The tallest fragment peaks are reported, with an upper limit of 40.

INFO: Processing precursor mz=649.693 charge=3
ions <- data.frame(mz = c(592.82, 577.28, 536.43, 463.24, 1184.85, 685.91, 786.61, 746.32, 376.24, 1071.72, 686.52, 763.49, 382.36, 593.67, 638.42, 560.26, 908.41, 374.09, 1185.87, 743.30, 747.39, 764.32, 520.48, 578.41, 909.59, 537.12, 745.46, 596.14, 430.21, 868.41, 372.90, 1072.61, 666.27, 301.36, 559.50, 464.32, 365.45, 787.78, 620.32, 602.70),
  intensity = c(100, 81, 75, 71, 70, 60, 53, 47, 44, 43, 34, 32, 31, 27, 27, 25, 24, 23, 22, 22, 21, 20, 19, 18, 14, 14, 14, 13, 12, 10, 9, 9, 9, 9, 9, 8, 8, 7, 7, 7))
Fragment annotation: 376.24 -> y1, 463.24 -> y2, 577.28 -> y3, 763.49 -> y4, 382.36 -> y4(2+), 520.48 -> y6(2+), 746.32 -> y10(2+), 745.46 -> b5, 908.41 -> b6, 1071.72 -> b7, 536.43 -> b7(2+), 1184.85 -> b8, 592.82 -> b8(2+), 685.91 -> b9(2+), 743.30 -> b10(2+), 786.61 -> b11(2+), 560.26 -> y3-NH3, 464.32 -> y2 isotope, 578.41 -> y3 isotope, 764.32 -> y4 isotope, 909.59 -> b6 isotope, 1072.61 -> b7 isotope, 1185.87 -> b8 isotope
Possible identities:
* (+229.16)-LISSDYYIWNSK(+229.16)	99%
Molecular formula: C86[13C]8H141N17[15N]2O25
Intensity explained: 79%
Backbone bonds with an ion: 8 of 11

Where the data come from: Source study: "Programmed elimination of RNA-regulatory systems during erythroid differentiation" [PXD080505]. Species listed for the study: Homo sapiens and Mus musculus. Experimental condition: material: sorted blood reticulocytes; method: TMT multiplexed, SPS-MS3 with FAIMS; fraction: BPRP fraction 05. Proteolytic enzyme: trypsin. Spectra were acquired by CID fragmentation. Expect fragment mass errors of up to 0.5 m/z.